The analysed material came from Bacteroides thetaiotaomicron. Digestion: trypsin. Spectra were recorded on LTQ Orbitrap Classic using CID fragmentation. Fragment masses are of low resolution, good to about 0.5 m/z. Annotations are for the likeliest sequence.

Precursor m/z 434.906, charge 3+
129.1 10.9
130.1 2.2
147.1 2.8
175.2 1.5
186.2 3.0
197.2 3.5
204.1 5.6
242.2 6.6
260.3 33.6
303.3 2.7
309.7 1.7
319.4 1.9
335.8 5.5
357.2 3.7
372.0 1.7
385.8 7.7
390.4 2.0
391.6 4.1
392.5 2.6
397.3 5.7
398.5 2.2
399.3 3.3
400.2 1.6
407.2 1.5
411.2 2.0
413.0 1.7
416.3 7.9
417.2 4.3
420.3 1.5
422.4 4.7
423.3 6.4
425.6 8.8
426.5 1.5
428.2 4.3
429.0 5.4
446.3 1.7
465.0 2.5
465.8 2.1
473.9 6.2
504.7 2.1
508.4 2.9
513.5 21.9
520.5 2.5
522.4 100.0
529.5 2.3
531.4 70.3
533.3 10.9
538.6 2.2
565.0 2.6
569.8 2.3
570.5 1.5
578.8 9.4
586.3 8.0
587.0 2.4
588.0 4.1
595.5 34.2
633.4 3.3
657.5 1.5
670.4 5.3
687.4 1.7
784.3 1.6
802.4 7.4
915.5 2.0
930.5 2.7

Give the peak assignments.
147.1 y1, 260.3 y2, 533.3 y5, 670.4 y6, 335.8 y6++, 473.9 y8++, 531.4 y9++, 595.5 y10++, 357.2 b3, 520.5 b4, 633.4 b5, 385.8 b6++, 522.4 b9++, 578.8 b10++, 129.1 y1-H2O, 428.2 y4-H2O, 586.3 y10-H2O++, 513.5 b9-H2O++

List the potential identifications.
IKDYIHSGEIK - 0.99

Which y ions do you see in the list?
y1, y2, y5, y6, y8, y9 and y10.

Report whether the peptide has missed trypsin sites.
1 altogether: after K2.

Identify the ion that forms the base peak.
You are looking at b9++ at m/z 522.4, which corresponds to the first 9 residues (IKDYIHSGE), charge 2+.